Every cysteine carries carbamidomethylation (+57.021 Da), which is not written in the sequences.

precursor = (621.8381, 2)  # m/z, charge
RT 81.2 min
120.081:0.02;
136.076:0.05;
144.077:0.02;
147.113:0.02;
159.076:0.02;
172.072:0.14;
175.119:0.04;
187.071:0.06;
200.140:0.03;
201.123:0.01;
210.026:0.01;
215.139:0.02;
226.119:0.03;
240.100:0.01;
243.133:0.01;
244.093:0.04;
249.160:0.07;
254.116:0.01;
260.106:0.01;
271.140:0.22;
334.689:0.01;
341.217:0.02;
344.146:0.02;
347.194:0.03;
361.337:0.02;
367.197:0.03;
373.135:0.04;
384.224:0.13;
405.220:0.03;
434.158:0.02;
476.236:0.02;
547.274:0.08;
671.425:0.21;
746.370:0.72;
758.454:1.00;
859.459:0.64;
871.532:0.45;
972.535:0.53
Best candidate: [Carbamyl]-QVLLAQAEAEK, moderate
Peak identities: 144.077 a1+ | 147.113 y1+ | 172.072 b1+ | 254.116 b2-NH3+ | 271.140 b2+ | 347.194 y3+ | 367.197 b3-NH3+ | 384.224 b3+ | 476.236 y4+ | 547.274 y5+ | 746.370 y7+ | 859.459 y8+ | 972.535 y9+

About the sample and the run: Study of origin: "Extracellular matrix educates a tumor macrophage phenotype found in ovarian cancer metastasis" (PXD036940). The material is from Homo sapiens. Protein digestion was performed with trypsin. Mass spectrometer used: Q Exactive.